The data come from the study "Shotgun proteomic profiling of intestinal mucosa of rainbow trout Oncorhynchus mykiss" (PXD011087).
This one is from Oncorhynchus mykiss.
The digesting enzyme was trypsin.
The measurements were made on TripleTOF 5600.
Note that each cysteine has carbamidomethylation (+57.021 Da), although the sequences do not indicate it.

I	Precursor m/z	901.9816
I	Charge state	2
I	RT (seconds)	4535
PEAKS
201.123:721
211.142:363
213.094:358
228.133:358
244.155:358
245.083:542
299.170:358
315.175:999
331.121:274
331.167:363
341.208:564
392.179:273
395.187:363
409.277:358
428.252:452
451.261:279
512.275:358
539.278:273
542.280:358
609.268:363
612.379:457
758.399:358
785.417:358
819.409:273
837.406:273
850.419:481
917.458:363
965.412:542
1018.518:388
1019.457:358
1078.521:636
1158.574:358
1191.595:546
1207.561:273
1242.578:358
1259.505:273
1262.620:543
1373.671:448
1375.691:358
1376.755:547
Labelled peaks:
mz,ion
965.412,y8
1078.521,y9
1191.595,y10
1262.620,y11
1375.691,y12
201.123,b2
428.252,b4
612.379,b6
Proposed peptide: SLNILALIDEESNFPK
Probability correct: 90%
Runners-up: nothing close
Modified residues: none; Monoisotopic mass: 1801.9462 Da; Matched intensity: 26%; Bond coverage: 6 of 15; Residues whose order the peaks leave open: S1-L2, N3-I4, D9-K16